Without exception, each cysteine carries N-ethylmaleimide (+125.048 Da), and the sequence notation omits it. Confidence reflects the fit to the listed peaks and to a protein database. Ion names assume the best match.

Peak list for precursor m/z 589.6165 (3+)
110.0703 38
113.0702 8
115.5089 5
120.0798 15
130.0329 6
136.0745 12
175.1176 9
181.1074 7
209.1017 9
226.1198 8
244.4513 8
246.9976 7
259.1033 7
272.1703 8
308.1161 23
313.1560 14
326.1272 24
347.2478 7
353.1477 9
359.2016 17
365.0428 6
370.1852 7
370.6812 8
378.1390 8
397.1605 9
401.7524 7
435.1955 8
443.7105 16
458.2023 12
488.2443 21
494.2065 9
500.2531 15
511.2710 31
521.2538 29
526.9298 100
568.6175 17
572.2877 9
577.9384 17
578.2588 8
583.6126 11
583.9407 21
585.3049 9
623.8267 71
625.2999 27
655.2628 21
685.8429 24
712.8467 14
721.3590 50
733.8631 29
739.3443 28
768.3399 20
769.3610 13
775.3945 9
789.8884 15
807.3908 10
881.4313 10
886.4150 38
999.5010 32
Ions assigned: y(1) +R = 175.1176, y(2) +P = 272.1703, y(3) +S = 359.2016, y(4) +E = 488.2443, y(5) +H = 625.2999, y(5)++ = 313.1560, y(6) +N = 739.3443, y(7) +F = 886.4150, y(7)++ = 443.7105, y(8) +L = 999.5010, y(8)++ = 500.2531, y(10)++ +GI = 585.3049, y(12)++ +SN = 685.8429, y(13)++ +A = 721.3590, y(14)++ +H = 789.8884, y(14)+++ = 526.9298, b(3) +GMH = 326.1272, b(4) +A = 397.1605, b(7) +SNG = 655.2628, b(8) +I = 768.3399, b(9) +L = 881.4313, y(7)-NH3++ = 435.1955, y(13)-NH3++ = 712.8467, b(3)-H2O = 308.1161, parent-H2O+++ = 583.6126, parent-NH3+++ = 583.9407, internal-HA-CO = 181.1074, internal-HA = 209.1017, internal-SNG = 259.1033, imm H = 110.0703, imm F = 120.0798
Leading candidate: GMHASNGILFNHESPR
Reliability: 99%
PTMs: none
Calculated monoisotopic mass: 1765.8318 Da
Precursor error: -2.4 ppm
Cleavages seen: 13 of 15
Measured neutral mass: 1765.828 Da
Cleavage: one end was not made by the enzyme
Order not shown by the fragments: G1-M2, S5-N6

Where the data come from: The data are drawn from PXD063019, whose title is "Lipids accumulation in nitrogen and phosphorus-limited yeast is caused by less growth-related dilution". Organisms in this study: Yarrowia lipolytica and Rhodotorula toruloides. enzyme=trypsin. Acquired with HCD fragmentation.